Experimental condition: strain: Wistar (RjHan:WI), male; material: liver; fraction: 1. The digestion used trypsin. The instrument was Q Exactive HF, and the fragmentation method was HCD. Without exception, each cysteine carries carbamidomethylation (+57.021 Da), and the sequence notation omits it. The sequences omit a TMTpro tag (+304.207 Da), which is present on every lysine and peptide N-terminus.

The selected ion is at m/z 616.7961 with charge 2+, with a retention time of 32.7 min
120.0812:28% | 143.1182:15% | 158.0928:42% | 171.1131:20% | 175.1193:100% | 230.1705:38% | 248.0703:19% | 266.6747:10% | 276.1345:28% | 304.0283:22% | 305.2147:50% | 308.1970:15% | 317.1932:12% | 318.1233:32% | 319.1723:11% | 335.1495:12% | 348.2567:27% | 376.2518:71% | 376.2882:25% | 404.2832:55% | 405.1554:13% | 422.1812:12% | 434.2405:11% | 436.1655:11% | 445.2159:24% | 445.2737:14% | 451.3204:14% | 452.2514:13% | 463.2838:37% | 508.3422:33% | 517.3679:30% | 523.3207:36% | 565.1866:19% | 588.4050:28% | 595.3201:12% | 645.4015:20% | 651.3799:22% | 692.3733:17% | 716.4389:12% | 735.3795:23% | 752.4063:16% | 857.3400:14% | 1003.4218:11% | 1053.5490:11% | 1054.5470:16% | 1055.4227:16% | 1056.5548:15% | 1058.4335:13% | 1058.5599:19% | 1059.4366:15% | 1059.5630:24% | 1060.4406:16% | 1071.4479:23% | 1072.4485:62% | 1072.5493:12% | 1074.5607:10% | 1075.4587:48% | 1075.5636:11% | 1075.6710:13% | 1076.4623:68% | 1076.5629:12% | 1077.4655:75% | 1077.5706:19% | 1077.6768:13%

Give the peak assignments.
y1 = 175.1193 | y2 = 335.1495 | y3 = 422.1812 | y6 = 857.3400 | b1 = 376.2518 | b2 = 523.3207 | b3 = 651.3799 | y1-NH3 = 158.0928 | y2-NH3 = 318.1233 | y3-NH3 = 405.1554 | y4-NH3 = 565.1866 | a1 = 348.2567 | int(FQC) = 436.1655 | Imm-F = 120.0812 | tag ion = 305.2147

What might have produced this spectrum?
AFQCSCR
Estimated confidence: 0.99